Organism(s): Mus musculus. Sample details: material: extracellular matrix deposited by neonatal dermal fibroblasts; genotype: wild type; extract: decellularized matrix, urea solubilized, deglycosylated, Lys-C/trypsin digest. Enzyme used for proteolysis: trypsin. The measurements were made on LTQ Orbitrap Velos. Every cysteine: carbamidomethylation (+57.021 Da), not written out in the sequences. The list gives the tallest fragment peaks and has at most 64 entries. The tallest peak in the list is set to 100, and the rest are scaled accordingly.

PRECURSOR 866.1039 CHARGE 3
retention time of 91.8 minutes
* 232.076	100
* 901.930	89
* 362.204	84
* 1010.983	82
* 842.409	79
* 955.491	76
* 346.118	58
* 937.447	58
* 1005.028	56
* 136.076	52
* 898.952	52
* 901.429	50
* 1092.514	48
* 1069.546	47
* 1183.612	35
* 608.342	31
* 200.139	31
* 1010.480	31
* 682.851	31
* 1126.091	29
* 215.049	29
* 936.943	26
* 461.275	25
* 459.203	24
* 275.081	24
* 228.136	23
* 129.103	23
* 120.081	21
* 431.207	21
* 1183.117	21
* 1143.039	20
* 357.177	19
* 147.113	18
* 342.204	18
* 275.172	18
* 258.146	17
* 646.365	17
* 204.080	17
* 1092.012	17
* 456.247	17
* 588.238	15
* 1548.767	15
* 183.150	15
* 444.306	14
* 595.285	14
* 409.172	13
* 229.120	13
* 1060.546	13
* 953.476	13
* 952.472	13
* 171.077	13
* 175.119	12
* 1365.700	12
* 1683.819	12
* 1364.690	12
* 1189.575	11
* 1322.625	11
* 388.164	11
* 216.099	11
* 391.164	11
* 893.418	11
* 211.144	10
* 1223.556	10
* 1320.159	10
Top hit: ACNLEVILGFDGSRDQNVFVSQK
How sure: very strong, 99%
Other contenders: nothing close
Modified residues: only the fixed ones; Elemental formula: C112H178N32O37S; Precursor error: +5.7 ppm; Backbone bonds with an ion: 13 of 22; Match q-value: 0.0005; Protein: Collagen alpha-3(VI) chain (Col6a3, E9PWQ3); Organism: Mus musculus; Observed mass: 2595.290 Da; Order taken from the database: A1-C2, G9-D11, G12-V18
Fragment annotation: 120.081 [imm F]; 129.103 [y1-H2O]; 147.113 [y1]; 200.139 [internal-NL-CO]; 204.080 [a2]; 216.099 [internal-SQ]; 228.136 [internal-NL]; 229.120 [internal-EV]; 232.076 [b2]; 258.146 [y2-NH3]; 275.081 [internal-CN]; 275.172 [y2]; 342.204 [internal-LEV]; 346.118 [b3]; 357.177 [internal-NLE]; 362.204 [y3]; 388.164 [internal-CNL]; 431.207 [a4]; 456.247 [internal-NLEV]; 459.203 [b4]; 461.275 [y4]; 608.342 [y5]; 682.851 [y12(2+)]; 842.409 [y15(2+)]; 898.952 [y16(2+)]; 953.476 [b9-NH3]; 955.491 [y17(2+)]; 1005.028 [y18(2+)]; 1060.546 [y19-H2O(2+)]; 1069.546 [y19(2+)]; 1126.091 [y20(2+)]; 1183.117 [y21(2+)]; 1183.612 [y21(2+) iso1]; 1364.690 [y12]; 1365.700 [y12 iso1]; 1683.819 [y15]